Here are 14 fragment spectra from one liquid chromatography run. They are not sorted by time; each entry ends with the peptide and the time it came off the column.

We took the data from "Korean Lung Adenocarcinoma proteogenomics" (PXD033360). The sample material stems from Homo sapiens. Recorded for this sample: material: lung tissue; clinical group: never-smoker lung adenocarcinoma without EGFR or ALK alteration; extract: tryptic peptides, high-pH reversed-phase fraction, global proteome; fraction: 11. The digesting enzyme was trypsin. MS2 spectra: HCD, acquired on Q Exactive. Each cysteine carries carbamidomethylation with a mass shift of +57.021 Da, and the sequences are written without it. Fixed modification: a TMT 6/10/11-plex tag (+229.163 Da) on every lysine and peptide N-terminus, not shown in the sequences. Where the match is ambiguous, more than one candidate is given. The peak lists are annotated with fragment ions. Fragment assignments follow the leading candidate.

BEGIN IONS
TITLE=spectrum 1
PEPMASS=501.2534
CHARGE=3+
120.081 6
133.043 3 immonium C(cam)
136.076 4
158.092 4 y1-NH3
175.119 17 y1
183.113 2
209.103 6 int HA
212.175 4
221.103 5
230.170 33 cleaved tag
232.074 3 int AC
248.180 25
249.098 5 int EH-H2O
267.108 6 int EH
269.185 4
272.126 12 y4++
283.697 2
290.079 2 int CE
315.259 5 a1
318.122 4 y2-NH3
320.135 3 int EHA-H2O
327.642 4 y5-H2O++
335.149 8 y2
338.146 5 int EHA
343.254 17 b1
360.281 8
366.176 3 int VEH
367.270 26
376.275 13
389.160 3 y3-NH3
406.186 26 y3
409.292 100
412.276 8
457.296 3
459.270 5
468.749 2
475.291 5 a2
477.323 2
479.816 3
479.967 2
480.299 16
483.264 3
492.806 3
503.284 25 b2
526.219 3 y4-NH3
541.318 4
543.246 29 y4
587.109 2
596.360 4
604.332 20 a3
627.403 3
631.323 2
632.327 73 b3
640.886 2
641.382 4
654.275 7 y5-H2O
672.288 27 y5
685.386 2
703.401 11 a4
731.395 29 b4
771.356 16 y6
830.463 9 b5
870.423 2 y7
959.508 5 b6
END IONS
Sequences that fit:
1. LCEVVEHACR (0.99)
Recorded at 112.7 min

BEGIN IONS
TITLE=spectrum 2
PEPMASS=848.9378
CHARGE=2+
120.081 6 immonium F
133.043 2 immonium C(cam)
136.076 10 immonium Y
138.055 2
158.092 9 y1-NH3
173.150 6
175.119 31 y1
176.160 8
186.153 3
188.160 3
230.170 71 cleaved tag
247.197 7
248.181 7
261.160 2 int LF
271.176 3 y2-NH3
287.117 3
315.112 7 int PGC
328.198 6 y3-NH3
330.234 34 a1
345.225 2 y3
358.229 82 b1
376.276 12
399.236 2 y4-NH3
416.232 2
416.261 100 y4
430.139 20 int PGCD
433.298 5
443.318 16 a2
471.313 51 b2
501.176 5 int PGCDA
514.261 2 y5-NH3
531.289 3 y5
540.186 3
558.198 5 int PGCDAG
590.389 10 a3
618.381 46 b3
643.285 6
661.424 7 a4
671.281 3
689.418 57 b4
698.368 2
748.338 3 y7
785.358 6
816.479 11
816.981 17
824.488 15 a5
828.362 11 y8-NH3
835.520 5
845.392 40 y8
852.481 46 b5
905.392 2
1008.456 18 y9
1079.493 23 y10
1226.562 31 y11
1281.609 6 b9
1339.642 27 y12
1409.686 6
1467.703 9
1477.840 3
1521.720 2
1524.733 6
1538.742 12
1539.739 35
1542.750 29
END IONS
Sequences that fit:
1. QLFAYPGCDAGIR (0.99)
Recorded at 151.2 min

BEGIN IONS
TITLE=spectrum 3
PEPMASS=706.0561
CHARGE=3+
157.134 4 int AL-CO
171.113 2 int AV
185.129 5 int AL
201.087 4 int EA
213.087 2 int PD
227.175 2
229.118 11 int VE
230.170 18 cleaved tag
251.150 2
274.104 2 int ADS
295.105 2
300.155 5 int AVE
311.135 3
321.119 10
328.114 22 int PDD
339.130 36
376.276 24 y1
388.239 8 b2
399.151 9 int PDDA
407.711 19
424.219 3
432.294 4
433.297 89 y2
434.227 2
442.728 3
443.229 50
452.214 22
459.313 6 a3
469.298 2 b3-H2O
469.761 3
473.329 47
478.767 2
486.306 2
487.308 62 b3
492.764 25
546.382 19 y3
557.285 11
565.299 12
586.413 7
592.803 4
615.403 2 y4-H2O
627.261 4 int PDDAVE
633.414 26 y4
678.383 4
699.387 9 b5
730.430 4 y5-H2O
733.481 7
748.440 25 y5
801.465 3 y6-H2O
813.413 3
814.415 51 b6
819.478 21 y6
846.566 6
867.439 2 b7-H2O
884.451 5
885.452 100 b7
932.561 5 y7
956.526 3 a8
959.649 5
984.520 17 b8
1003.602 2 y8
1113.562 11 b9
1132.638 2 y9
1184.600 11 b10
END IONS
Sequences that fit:
1. GTVPDDAVEALADSLGK (0.99)
Recorded at 172.8 min

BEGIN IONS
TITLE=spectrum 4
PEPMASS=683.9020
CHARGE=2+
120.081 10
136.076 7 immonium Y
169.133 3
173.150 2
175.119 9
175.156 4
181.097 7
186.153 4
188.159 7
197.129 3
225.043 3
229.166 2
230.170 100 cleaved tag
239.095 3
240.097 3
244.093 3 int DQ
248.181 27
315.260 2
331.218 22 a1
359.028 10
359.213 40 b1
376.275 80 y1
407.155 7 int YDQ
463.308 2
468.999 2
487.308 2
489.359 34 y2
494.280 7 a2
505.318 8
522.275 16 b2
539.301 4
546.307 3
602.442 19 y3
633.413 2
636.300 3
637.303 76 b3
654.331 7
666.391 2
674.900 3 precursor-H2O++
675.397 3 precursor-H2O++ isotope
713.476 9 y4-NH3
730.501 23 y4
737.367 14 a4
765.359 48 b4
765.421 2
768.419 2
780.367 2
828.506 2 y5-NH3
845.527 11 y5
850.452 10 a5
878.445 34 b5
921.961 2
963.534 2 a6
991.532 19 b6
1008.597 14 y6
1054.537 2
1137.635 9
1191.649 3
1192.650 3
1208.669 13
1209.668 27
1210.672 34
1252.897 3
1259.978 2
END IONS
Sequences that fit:
1. EYDQLLK (0.99)
Recorded at 140.4 min

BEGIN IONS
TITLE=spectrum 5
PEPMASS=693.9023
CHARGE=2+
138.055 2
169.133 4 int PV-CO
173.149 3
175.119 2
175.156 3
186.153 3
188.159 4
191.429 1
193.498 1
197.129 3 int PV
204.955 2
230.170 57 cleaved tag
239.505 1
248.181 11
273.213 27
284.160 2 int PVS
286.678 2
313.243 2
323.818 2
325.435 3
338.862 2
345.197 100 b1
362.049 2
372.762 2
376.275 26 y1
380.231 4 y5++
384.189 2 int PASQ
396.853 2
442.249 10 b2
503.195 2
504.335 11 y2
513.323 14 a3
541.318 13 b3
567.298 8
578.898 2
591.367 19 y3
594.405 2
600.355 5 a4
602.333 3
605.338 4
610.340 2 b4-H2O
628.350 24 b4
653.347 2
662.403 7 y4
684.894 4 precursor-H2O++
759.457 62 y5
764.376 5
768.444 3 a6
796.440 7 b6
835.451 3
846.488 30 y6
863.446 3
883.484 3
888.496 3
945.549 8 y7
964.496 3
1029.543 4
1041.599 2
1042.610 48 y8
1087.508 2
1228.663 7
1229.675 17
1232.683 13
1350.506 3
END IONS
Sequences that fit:
1. DPVSPASQK (0.99)
Recorded at 98.9 min

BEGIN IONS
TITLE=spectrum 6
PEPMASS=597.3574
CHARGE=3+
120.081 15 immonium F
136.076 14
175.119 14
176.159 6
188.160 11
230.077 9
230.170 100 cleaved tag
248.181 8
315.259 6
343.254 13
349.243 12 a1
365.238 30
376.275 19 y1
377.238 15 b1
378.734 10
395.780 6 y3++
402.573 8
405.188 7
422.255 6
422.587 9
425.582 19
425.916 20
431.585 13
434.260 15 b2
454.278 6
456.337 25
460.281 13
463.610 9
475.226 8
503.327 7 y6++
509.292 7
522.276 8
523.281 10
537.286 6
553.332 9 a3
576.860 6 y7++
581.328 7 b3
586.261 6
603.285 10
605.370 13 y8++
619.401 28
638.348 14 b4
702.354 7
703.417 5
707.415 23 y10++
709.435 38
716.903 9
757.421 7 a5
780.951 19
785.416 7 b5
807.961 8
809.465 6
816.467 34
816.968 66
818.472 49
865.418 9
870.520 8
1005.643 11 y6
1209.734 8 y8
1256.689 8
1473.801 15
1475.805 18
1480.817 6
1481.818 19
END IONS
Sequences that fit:
1. FGFGFGGTGKK (0.99)
Recorded at 144.0 min

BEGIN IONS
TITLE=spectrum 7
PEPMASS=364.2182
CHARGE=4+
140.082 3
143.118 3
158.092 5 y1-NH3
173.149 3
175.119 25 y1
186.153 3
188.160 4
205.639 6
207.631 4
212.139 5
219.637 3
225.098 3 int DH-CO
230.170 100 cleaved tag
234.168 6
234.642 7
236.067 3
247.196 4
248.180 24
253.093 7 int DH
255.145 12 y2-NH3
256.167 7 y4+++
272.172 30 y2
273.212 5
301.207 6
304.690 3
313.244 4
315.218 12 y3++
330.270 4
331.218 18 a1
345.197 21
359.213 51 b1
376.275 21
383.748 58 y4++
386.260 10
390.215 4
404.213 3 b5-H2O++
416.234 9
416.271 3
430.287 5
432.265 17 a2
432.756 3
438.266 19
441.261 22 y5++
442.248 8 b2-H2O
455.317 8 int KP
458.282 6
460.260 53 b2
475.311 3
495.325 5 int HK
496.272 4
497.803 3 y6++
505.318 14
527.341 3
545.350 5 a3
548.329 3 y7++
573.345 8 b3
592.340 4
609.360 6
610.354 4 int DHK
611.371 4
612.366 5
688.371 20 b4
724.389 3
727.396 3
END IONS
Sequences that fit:
1. ETLDHKPR (0.99)
Recorded at 80.5 min

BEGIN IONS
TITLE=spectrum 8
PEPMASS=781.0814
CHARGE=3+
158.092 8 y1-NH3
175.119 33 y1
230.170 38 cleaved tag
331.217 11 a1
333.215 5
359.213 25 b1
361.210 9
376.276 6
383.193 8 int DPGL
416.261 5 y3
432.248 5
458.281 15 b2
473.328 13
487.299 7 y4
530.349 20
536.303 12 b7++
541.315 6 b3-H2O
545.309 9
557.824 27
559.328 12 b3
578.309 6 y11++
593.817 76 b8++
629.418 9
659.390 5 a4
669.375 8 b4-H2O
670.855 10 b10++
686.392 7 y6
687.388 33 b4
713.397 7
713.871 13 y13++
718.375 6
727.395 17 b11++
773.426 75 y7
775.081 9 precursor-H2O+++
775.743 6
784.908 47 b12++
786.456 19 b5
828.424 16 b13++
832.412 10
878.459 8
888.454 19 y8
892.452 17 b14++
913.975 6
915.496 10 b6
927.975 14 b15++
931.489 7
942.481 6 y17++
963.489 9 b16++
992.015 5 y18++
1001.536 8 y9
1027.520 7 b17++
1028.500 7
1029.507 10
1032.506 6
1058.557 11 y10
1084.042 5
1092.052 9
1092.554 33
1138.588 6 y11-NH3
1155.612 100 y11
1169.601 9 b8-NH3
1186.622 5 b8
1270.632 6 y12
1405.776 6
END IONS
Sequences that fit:
1. EVTQVERDPGLDSQAAQLR (0.99)
Recorded at 119.6 min

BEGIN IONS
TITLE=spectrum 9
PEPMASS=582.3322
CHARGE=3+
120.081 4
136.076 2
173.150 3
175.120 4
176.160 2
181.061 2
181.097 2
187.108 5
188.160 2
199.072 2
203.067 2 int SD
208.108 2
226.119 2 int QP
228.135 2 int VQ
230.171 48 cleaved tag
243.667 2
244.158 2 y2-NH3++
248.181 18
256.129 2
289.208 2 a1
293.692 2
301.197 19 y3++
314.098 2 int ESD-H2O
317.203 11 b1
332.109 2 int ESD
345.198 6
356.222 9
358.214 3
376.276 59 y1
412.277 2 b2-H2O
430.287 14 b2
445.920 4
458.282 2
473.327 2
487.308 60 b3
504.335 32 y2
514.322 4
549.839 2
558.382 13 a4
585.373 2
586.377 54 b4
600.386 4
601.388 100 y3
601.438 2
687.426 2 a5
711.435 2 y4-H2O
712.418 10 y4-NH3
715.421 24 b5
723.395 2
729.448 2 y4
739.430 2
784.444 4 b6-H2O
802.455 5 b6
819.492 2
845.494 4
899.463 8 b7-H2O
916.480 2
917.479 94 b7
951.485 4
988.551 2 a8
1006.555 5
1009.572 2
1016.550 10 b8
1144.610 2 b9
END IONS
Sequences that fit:
1. SLGVESDVQPQK (0.99)
Recorded at 122.2 min

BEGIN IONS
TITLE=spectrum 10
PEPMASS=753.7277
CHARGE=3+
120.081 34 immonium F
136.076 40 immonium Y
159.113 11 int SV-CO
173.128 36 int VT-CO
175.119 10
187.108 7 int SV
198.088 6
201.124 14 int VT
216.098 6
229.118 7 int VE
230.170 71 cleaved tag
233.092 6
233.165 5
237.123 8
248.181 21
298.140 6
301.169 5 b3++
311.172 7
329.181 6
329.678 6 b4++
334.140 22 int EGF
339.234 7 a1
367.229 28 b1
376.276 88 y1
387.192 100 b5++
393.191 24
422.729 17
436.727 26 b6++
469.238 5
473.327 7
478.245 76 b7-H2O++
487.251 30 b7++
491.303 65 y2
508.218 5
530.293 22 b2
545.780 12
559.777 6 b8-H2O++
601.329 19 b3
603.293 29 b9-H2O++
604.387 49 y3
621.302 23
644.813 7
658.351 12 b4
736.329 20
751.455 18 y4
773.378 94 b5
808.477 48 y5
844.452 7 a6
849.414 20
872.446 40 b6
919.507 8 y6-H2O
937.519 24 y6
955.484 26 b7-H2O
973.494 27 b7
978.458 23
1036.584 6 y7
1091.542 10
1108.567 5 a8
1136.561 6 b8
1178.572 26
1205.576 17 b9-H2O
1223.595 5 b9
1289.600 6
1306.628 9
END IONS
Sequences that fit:
1. HYAGDVTYSVEGFIDK (0.99)
Recorded at 153.0 min

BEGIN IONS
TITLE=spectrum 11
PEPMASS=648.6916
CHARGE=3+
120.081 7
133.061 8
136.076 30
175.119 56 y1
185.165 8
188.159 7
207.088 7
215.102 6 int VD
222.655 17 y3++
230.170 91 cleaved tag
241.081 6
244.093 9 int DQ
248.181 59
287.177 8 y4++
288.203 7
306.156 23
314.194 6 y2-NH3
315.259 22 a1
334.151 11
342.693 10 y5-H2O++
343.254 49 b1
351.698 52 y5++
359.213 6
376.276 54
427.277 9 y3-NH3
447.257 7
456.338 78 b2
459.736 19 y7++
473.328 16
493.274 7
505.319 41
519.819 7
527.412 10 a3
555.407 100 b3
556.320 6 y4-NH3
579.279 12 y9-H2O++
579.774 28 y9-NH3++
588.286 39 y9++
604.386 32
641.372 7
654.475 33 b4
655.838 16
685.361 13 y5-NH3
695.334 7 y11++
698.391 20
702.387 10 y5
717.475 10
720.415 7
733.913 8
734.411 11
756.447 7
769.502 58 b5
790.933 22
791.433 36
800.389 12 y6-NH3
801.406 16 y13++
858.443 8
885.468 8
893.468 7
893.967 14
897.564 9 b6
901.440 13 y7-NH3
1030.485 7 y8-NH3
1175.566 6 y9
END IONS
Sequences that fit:
1. LLVVDQETDEELRR (0.99)
Recorded at 139.1 min

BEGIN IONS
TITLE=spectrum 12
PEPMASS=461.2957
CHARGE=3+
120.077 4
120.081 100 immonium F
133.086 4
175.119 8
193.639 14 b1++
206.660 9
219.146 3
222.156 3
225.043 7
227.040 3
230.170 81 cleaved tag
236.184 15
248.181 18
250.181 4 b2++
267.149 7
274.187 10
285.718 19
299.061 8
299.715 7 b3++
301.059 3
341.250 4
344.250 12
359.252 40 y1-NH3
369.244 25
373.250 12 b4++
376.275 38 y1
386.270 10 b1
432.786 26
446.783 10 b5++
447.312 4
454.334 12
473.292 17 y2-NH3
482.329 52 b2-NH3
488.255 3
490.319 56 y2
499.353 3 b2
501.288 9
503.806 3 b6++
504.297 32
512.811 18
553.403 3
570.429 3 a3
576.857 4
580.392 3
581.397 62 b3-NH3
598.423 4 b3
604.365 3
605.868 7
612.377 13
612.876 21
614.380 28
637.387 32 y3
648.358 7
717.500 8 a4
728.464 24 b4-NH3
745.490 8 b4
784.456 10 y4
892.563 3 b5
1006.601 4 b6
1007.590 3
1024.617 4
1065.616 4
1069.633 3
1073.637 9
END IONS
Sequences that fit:
1. RLVFFNK (0.99)
Recorded at 138.7 min

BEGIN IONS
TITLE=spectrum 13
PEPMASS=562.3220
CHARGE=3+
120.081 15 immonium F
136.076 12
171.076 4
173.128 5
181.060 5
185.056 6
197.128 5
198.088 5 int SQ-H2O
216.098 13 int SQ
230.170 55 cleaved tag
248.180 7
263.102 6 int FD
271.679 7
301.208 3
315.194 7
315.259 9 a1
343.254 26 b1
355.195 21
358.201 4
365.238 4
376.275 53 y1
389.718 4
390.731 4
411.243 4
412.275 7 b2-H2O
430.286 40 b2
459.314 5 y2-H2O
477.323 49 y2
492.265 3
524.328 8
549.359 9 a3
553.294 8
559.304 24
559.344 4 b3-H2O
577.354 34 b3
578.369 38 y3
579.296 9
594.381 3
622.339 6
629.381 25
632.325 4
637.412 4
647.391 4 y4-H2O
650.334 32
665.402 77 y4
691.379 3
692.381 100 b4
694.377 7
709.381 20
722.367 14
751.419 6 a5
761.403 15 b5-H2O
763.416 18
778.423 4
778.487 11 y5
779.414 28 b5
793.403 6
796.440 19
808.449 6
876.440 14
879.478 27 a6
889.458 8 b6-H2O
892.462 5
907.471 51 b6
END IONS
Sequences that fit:
1. ISFDSQISTTK (0.99)
Recorded at 144.2 min

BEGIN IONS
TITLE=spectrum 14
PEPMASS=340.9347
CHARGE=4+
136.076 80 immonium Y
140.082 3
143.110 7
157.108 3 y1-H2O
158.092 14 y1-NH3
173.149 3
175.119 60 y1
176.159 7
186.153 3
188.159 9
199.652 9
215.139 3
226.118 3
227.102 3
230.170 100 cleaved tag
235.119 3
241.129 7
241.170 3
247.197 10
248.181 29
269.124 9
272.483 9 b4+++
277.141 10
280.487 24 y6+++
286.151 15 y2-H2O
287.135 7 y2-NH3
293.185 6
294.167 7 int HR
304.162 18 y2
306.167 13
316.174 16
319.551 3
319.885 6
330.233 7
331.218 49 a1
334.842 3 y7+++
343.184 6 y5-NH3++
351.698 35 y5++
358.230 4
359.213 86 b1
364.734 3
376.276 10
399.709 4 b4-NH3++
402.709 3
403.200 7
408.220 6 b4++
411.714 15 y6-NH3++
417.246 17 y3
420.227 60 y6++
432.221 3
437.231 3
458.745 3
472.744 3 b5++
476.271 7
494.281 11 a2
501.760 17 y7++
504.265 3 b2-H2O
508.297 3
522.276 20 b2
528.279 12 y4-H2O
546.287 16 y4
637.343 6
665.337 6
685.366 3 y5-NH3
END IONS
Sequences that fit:
1. EYHRELER (0.99)
Recorded at 69.6 min